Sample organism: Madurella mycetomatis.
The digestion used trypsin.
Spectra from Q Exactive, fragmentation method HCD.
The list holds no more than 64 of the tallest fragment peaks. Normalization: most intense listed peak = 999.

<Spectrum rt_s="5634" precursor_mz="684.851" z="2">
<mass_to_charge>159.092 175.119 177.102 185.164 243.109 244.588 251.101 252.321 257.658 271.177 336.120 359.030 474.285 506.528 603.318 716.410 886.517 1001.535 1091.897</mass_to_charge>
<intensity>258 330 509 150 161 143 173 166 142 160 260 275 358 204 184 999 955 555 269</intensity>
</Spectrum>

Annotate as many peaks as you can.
{"y1 +R": 175.119, "y3 +WI": 474.285, "y4 +E": 603.318, "y5 +L": 716.410, "y7 +GI": 886.517, "y8 +D": 1001.535, "y2-17": 271.177, "a2": 177.102, "int YDG": 336.120, "Imm-W": 159.092}

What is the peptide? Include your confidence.
GFYDGILEWIR
Confidence in the match: confident, 99%

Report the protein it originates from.
Cytokinin riboside 5'-monophosphate phosphoribohydrolase LOG1 (MMYC01_201434, A0A175W4B7), residues 187 to 197.

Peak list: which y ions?
y1, y3, y4, y5, y7 and y8.

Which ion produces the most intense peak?
The identity of the m/z 716.410 peak is y5: the last 5 residues (LEWIR), charge 1+.